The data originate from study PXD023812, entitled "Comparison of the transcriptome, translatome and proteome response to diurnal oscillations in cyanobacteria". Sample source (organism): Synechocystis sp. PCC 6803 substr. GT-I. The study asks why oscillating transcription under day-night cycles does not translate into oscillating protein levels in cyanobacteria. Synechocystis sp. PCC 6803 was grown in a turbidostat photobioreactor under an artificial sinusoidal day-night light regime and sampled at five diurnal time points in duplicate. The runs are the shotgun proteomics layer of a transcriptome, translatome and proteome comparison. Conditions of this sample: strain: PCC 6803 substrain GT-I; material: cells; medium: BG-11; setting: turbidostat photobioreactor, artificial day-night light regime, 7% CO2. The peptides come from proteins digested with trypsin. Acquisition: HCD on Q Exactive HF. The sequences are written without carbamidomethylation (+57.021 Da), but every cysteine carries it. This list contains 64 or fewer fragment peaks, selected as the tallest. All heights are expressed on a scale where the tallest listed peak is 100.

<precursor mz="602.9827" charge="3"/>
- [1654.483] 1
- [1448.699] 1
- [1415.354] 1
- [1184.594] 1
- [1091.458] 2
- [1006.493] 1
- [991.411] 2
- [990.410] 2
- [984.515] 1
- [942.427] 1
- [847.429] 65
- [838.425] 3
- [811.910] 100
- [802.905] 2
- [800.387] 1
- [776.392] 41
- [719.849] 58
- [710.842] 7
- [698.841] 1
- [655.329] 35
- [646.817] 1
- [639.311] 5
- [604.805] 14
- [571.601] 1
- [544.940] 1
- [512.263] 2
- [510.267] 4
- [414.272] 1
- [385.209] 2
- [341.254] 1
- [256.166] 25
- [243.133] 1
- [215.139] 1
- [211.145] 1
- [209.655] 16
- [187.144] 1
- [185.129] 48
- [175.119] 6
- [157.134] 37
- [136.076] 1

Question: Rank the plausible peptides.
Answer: IAALETGQLRDEATYR - 0.99

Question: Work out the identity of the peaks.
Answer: 136.08 Y immonium | 157.13 a2 | 175.12 y1 | 185.13 b2 | 215.14 int. LE-CO | 243.13 int. LE | 256.17 b3 | 385.21 int. AALE | 510.27 y4 | 512.26 y8^2 | 604.81 y10^2 | 639.31 y5 | 646.82 y11-NH3^2 | 655.33 y11^2 | 710.84 y12-H2O^2 | 719.85 y12^2 | 776.39 y13^2 | 802.91 y14-H2O^2 | 811.91 y14^2 | 838.43 y15-H2O^2 | 847.43 y15^2 | 1006.49 y8-NH3

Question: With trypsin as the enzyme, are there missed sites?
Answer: 1; cleavage was missed after R10.

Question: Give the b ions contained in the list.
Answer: b2 and b3.